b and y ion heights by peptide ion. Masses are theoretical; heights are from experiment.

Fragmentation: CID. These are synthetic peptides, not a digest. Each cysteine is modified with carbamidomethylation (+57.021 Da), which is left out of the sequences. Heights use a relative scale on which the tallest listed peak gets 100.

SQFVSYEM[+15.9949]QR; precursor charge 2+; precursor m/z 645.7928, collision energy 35
216.10 19 b2
303.18 4 y2
363.17 34 b3
415.18 1 y6++
450.21 12 y3
462.23 28 b4
464.71 1 y7++
538.25 18 y8++
549.27 9 b5
579.26 23 y4
602.28 1 y9++
712.33 5 b6
742.32 28 y5
829.35 100 y6
841.37 4 b7
928.42 36 y7
988.41 4 b8
1075.49 46 y8
1116.47 3 b9

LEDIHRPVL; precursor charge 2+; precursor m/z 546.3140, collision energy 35
231.17 2 y2
243.13 14 b2
304.66 1 b5++
311.20 14 y5++
328.22 18 y3
358.16 39 b3
367.74 13 y6++
382.71 1 b6++
425.25 59 y7++
431.23 6 b7++
471.24 18 b4
480.77 100 b8++
484.32 43 y4
489.77 66 y8++
608.30 20 b5
621.38 69 y5
734.47 15 y6
764.40 34 b6
849.49 34 y7
861.46 1 b7
960.53 4 b8
978.54 1 y8

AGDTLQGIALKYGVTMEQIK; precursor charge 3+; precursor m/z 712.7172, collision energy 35
244.09 4 b3
259.15 1 y4++
260.20 2 y2
345.14 5 b4
375.20 3 y6++
388.26 3 y3
453.24 4 y8++
458.22 14 b5
517.30 16 y4
534.77 6 y9++
534.81 6 b11++
586.28 16 b6
598.82 35 y10++
616.34 16 b12++
643.30 8 b7
644.85 9 b13++
648.34 25 y5
655.36 26 y11++
694.38 54 b14++
744.91 7 b15++
747.42 14 y13++
749.39 72 y6
756.39 18 b8
775.93 90 y14++
810.43 8 b16++
827.43 13 b9
839.96 100 y15++
848.45 17 y7
874.95 3 b17++
896.51 37 y16++
905.48 36 y8
938.98 10 b18++
940.51 17 b10
947.03 35 y17++
1004.54 17 y18++
1033.05 3 y19++
1068.54 21 y9
1068.60 21 b11
1196.63 3 y10
1231.67 2 b12
1288.69 3 b13
1309.72 1 y11
1387.76 2 b14
1488.81 1 b15

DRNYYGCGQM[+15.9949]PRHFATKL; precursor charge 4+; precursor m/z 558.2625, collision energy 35
181.13 1 y3++
193.59 1 b3++
239.47 1 y6+++
260.20 1 y2
272.14 1 b2
275.12 1 b4++
290.18 1 y5++
356.66 2 b5++
361.24 1 y3
385.17 4 b6++
386.18 5 b3
415.56 1 y10+++
432.28 2 y4
434.56 6 y11+++
436.76 2 y7++
465.18 9 b7++
485.29 19 y8++
487.91 20 y12+++
493.69 11 b8++
505.55 5 b12+++
506.91 22 y13+++
549.24 42 b4
551.23 1 b13+++
557.72 1 b9++
558.80 1 y9++
561.27 1 y14+++
579.35 2 y5
600.26 2 b14+++
615.62 2 y15+++
622.83 4 y10++
631.24 3 b10++
651.34 54 y11++
653.64 2 y16+++
657.62 8 b16+++
679.77 2 b11++
700.32 10 b17+++
705.67 9 y17+++
712.30 13 b5
716.41 2 y6
731.36 33 y12++
757.82 2 b12++
759.87 100 y13++
769.33 9 b6
826.35 3 b13++
841.40 5 y14++
872.51 1 y7
922.93 1 y15++
929.36 2 b7
935.40 1 b15++
969.56 1 y8
979.95 1 y16++
986.38 1 b8
1114.44 1 b9
1116.60 1 y9
1261.47 1 b10
1358.53 1 b11

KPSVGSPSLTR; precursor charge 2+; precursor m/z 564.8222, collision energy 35
175.12 2 y1
226.15 11 b2
235.14 1 b5++
276.17 1 y2
287.17 1 y5++
313.19 1 b3
327.18 1 b7++
330.69 1 y6++
359.20 1 y7++
389.25 1 y3
408.73 1 y8++
412.26 4 b4
427.24 1 b9++
452.25 1 y9++
469.28 3 b5
476.28 1 y4
477.77 1 b10++
500.77 38 y10++
556.31 100 b6
573.34 13 y5
653.36 1 b7
660.37 7 y6
717.39 28 y7
740.39 1 b8
816.46 14 y8
853.48 2 b9
903.49 27 y9
954.53 3 b10
1000.54 22 y10

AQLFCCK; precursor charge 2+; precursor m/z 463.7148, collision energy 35
147.11 1 y1
200.10 39 b2
307.14 8 y2
307.62 8 y4++
313.19 23 b3
364.17 7 y5++
460.26 1 b4
467.17 1 y3
614.24 54 y4
620.29 6 b5
727.33 100 y5
780.32 19 b6
855.39 1 y6

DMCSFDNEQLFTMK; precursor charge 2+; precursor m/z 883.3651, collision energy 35
247.07 1 b2
278.15 7 y2
379.20 46 y3
407.11 14 b3
448.73 1 y7++
494.14 5 b4
526.27 52 y4
563.27 1 y9++
636.80 1 y10++
639.35 32 y5
641.21 9 b5
680.32 1 y11++
756.23 10 b6
760.33 100 y12++
767.41 25 y6
825.85 6 y13++
870.28 5 b7
896.45 13 y7
999.32 12 b8
1010.50 23 y8
1125.52 58 y9
1127.38 15 b9
1240.46 24 b10
1272.59 26 y10
1359.62 36 y11
1387.53 35 b11
1488.58 9 b12
1519.66 3 y12
1619.62 7 b13

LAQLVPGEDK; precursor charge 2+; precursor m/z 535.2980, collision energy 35
185.13 4 b2
262.14 4 y2
273.13 1 y5++
313.19 19 b3
322.67 1 y6++
379.21 1 y7++
391.18 1 y3
426.27 21 b4
443.24 61 y8++
448.20 2 y4
478.76 5 y9++
525.34 71 b5
545.26 100 y5
622.39 1 b6
644.33 39 y6
679.41 1 b7
757.41 35 y7
808.46 4 b8
885.47 9 y8
923.48 1 b9
956.50 2 y9

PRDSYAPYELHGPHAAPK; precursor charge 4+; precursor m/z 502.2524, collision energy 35
147.11 1 y1
158.10 1 y3++
175.10 1 y5+++
185.10 1 b3++
207.46 1 y6+++
226.46 1 y7+++
228.61 1 b4++
244.17 1 y2
254.16 1 b2
262.15 1 y5++
272.15 1 y8+++
309.84 1 y9+++
310.15 3 b5++
310.68 3 y6++
315.20 1 y3
339.19 2 y7++
345.66 13 b6++
352.86 1 y10+++
369.19 1 b3
386.24 1 y4
394.19 7 b7++
407.21 1 y11+++
407.72 4 y8++
456.22 3 b4
463.24 12 y13+++
464.26 7 y9++
475.72 4 b8++
495.24 2 b13+++
517.60 1 y14+++
523.30 1 y5
528.78 8 y10++
540.92 3 b14+++
588.28 2 b16+++
596.79 3 b10++
610.31 10 y11++
619.28 12 b5
620.35 6 y6
620.63 6 b17+++
636.98 1 y17+++
658.84 100 y12++
665.31 1 b11++
677.37 3 y7
690.32 34 b6
694.36 6 y13++
742.35 1 b13++
775.89 1 y14++
787.37 1 b7
810.88 1 b14++
814.43 1 y8
819.41 1 y15++
876.92 1 y16++
881.92 1 b16++
927.52 1 y9
930.44 1 b17++
950.44 1 b8
954.97 1 y17++
1079.48 1 b9
1192.56 1 b10
1386.64 1 b12

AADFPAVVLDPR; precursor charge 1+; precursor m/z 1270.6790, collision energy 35
502.23 1 b5
573.27 1 b6
599.35 1 y5
672.34 2 b7
698.42 1 y6
769.46 1 y7
771.40 1 b8
866.51 3 y8
884.49 1 b9
999.51 4 b10
1013.58 100 y9
1128.60 3 y10

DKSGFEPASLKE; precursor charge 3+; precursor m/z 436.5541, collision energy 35
148.06 16 y1
166.08 1 b3++
194.59 1 b4++
195.12 1 y3++
238.64 1 y4++
244.13 1 b2
268.13 1 b5++
274.16 1 y5++
276.16 1 y2
322.68 48 y6++
331.16 1 b3
332.65 20 b6++
381.18 13 b7++
387.21 2 y7++
388.18 1 b4
389.24 2 y3
460.21 2 b9++
460.74 2 y8++
476.27 7 y4
489.25 1 y9++
532.77 1 y10++
535.25 4 b5
547.31 3 y5
580.80 100 b11++
596.81 1 y11++
644.36 16 y6
664.29 22 b6
761.35 1 b7
773.40 1 y7
832.38 1 b8
919.42 1 b9
920.47 1 y8
1032.50 1 b10

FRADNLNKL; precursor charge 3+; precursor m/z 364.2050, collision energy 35
132.10 7 y1
152.59 1 b2++
187.62 1 y3++
188.11 1 b3++
244.17 15 y4++
245.62 5 b4++
260.20 7 y2
301.19 5 y5++
302.65 13 b5++
304.18 4 b2
358.70 9 y6++
359.19 2 b6++
374.24 100 y3
375.21 22 b3
394.22 3 y7++
416.21 3 b7++
472.27 15 y8++
480.26 8 b8++
487.32 18 y4
490.24 11 b4
601.37 2 y5
604.28 20 b5
716.39 1 y6
717.37 1 b6
787.43 1 y7
831.41 1 b7

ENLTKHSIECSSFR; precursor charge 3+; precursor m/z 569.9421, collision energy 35
161.60 1 y2++
175.12 3 y1
205.11 1 y3++
244.09 8 b2
248.63 1 y4++
293.66 1 b5++
322.19 6 y2
328.64 7 y5++
357.18 3 b3
362.19 5 b6++
393.17 5 y6++
405.71 4 b7++
409.22 16 y3
449.71 4 y7++
458.22 1 b4
462.25 11 b8++
493.22 7 y8++
496.25 39 y4
526.77 14 b9++
561.75 22 y9++
606.79 5 b10++
625.80 17 y10++
650.30 4 b11++
656.28 69 y5
676.32 38 y11++
693.82 1 b12++
723.38 6 b6
732.87 49 y12++
767.35 10 b13++
785.32 100 y6
789.89 3 y13++
810.41 3 b7
898.41 13 y7
923.49 2 b8
985.44 9 y8
1052.54 1 b9
1122.50 3 y9
1212.57 1 b10
1250.59 1 y10

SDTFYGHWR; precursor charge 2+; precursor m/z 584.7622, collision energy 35
175.12 3 y1
203.07 3 b2
278.14 1 y4++
304.11 9 b3
359.67 6 y5++
361.20 25 y2
433.21 27 y6++
451.18 5 b4
483.73 100 y7++
497.71 1 b8++
498.26 12 y3
541.25 7 y8++
555.28 58 y4
614.25 5 b5
671.27 2 b6
718.34 64 y5
808.33 14 b7
865.41 22 y6
966.46 8 y7
994.41 6 b8
1081.48 1 y8